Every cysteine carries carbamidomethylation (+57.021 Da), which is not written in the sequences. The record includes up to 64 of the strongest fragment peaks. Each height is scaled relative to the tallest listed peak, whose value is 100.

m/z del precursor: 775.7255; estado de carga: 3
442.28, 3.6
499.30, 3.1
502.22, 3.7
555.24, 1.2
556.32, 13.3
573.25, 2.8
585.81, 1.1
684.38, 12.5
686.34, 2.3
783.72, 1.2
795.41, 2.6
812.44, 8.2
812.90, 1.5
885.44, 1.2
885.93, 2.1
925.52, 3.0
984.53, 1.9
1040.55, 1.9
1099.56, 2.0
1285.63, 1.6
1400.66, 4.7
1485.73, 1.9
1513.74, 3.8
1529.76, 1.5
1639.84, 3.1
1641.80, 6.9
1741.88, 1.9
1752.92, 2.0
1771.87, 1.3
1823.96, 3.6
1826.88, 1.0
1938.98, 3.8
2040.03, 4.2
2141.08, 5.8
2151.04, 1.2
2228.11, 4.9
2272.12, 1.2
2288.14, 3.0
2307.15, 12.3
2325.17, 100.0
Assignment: PSTTDALGKLDADDLQQGGPAVR - confident
PTMs: none; Molecular formula: C97H161N29O37; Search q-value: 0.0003; From protein: Autotransporter protein (CCNA_00290, A0A0H3C5K7); Residues: 250-272; Order taken from the database: G8-L10, P20-V22
Identified fragments:
442.28, 3.6 = y4
499.30, 3.1 = y5
502.22, 3.7 = b5
555.24, 1.2 = b6-H2O
556.32, 13.3 = y6
573.25, 2.8 = b6
585.81, 1.1 = b12^2
684.38, 12.5 = y7
686.34, 2.3 = b7
783.72, 1.2 = ?
795.41, 2.6 = y8-NH3
812.44, 8.2 = y8
812.90, 1.5 = ?
885.44, 1.2 = b17^2
885.93, 2.1 = b17^2 13C
925.52, 3.0 = y9
984.53, 1.9 = b10
1040.55, 1.9 = y10
1099.56, 2.0 = b11
1285.63, 1.6 = b13
1400.66, 4.7 = b14
1485.73, 1.9 = ?
1513.74, 3.8 = b15
1529.76, 1.5 = ?
1639.84, 3.1 = y16
1641.80, 6.9 = b16
1741.88, 1.9 = ?
1752.92, 2.0 = y17
1771.87, 1.3 = ?
1823.96, 3.6 = y18
1826.88, 1.0 = b18
1938.98, 3.8 = y19
2040.03, 4.2 = y20
2141.08, 5.8 = y21
2151.04, 1.2 = b22
2228.11, 4.9 = y22
2272.12, 1.2 = ?
2288.14, 3.0 = ?
2307.15, 12.3 = ?
2325.17, 100.0 = parent

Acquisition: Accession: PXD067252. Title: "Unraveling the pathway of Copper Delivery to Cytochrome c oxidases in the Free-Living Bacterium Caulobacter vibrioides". Species: Caulobacter vibrioides NA1000. The sample: strain: NA1000; material: whole cells. Digestion of the proteins employed trypsin. Acquired on timsTOF Pro.